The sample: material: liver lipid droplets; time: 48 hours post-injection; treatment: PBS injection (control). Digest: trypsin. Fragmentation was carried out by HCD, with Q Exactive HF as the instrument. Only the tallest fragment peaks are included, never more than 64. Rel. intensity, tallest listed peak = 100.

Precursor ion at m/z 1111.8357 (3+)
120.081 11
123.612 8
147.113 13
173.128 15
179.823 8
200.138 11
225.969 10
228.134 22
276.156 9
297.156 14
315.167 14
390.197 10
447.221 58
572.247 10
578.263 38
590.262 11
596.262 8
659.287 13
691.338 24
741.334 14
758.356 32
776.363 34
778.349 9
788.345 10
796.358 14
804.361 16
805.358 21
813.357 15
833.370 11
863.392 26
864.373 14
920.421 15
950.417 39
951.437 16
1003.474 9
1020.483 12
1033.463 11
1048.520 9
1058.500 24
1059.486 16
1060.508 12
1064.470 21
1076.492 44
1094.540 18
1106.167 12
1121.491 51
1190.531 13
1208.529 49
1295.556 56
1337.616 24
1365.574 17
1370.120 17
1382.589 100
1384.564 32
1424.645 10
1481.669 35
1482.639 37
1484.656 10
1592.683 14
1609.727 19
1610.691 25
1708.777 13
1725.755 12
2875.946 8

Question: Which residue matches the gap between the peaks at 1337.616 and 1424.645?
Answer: Measured gap 87.029 versus residue mass 87.032: a match to serine (S).

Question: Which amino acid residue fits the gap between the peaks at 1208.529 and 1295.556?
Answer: They sit 87.027 apart, and that matches serine (S) (residue mass 87.032).

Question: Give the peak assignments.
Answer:
120.081  immonium F
147.113  y1
200.138  int(VQ-28)
228.134  int(VQ)
276.156  y2
297.156  b4-18
315.167  b4
390.197  y3
447.221  y4
572.247  b7-18
578.263  y5
590.262  b7
596.262  y12-17^2
659.287  b8-18
691.338  y6
741.334  y15^2
758.356  b9-18
776.363  b9
796.358  y16-18^2
805.358  y16^2
833.370  b10
863.392  y8
920.421  b11
950.417  y9
1058.500  b13-18
1064.470  y10
1076.492  b13
1106.167  parent-17^3
1121.491  y11
1190.531  b15
1208.529  y12
1295.556  y13
1337.616  b16
1365.574  y14-17
1382.589  y14
1424.645  b17
1481.669  y15
1592.683  y16-17
1609.727  y16
1708.777  y17

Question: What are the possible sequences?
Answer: SGLGAGM[Oxidation]SVGSGVGGFSNSVQVSSSGNSGDIMGNEK (99%)

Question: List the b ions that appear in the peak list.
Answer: b4, b7, b9, b10, b11, b13, b15, b16 and b17.

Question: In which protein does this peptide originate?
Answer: IF rod domain-containing protein (F2P81_011969, A0A6A4ST99), residues 144 to 179 (not unique: other genes encoding it, 2).

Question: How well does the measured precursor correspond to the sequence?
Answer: Calc. m/z 1111.8368, error -1.0 ppm.

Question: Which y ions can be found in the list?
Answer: y1, y2, y3, y4, y5, y6, y8, y9, y10, y11, y12, y13, y14, y15, y16 and y17.